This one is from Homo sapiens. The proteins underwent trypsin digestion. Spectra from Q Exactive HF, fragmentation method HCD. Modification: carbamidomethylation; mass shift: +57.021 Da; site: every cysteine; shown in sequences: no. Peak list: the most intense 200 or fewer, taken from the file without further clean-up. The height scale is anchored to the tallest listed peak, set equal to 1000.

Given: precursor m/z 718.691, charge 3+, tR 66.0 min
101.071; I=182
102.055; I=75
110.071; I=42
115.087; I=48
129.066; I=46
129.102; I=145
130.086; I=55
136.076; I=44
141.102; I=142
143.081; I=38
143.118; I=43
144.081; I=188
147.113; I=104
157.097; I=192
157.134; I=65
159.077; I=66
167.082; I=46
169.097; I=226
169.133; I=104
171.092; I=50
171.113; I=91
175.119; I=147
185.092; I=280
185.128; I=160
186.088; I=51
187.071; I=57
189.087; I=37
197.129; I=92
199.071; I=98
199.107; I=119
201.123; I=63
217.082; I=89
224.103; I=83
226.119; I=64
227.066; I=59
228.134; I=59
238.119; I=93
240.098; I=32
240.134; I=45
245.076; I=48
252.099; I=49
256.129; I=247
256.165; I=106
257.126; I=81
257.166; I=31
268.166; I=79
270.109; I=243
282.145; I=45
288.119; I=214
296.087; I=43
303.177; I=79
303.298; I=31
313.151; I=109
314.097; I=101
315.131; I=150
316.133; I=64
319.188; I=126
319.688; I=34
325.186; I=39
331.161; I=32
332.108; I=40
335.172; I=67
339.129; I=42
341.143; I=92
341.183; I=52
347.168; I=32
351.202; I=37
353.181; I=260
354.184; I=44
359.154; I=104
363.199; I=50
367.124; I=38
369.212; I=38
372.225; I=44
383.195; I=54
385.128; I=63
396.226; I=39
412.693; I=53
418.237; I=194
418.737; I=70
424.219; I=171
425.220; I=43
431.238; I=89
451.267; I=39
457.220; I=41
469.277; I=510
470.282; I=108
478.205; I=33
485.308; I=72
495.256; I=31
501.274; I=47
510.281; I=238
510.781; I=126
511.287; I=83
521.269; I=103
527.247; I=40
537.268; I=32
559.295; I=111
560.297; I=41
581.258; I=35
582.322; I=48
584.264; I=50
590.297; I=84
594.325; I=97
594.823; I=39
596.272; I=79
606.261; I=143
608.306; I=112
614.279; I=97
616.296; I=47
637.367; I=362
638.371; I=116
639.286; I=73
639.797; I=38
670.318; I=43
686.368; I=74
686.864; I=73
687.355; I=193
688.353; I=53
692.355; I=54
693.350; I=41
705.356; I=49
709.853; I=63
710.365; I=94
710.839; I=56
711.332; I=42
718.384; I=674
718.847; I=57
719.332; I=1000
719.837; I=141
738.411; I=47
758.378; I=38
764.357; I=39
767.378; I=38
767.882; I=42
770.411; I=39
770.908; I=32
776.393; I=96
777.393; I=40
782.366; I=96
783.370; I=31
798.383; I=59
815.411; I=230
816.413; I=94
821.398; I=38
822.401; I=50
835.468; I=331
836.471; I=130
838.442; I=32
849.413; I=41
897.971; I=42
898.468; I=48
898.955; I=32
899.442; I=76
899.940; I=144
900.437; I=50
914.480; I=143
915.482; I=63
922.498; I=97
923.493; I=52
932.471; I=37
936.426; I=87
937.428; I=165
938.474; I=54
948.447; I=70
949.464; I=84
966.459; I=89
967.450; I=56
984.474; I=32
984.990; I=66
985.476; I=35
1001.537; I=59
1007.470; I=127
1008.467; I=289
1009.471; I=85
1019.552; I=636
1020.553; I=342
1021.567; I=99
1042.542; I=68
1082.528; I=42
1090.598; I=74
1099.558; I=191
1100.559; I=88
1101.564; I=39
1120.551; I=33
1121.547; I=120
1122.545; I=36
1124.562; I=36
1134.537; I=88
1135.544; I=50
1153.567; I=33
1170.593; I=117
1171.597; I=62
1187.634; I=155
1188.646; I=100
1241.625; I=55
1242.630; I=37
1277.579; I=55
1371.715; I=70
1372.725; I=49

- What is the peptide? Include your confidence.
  {"EDSAPVATAAAAGQVQQQQQR": "99%"}

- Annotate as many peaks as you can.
  175.119 = y1 +R | 303.177 = y2 +Q | 431.238 = y3 +Q | 559.295 = y4 +Q | 687.355 = y5 +Q | 815.411 = y6 +Q | 914.480 = y7 +V | 1042.542 = y8 +Q | 1099.558 = y9 +G | 1170.593 = y10 +A | 1241.625 = y11 +A | 692.355 = y13^2 +AA | 245.076 = b2 +ED | 332.108 = b3 +S | 984.474 = b11 | 670.318 = y5-NH3 | 798.383 = y6-NH3 | 1082.528 = y9-NH3 | 1153.567 = y10-NH3 | 227.066 = b2-H2O | 314.097 = b3-H2O | 385.128 = b4-H2O | 581.258 = b6-H2O | 966.459 = b11-H2O | 102.055 = a1 | 217.082 = a2 | 101.071 = immonium Q | 560.297 = y4 M+1 | 688.353 = y5 M+1 | 816.413 = y6 M+1 | 915.482 = y7 M+1 | 985.476 = b11 M+1 | 1100.559 = y9 M+1 | 1101.564 = y9 M+2 | 1171.597 = y10 M+1 | 1242.630 = y11 M+1
Likely interfering peptide: ADQLADESLESTR (2+, m/z 717.84): 187.071 = b2 | 315.131 = b3 | 363.199 = y3 | 614.279 = b6 | 821.398 = y7 | 936.426 = y8 | 1007.470 = y9 | 1120.551 = y10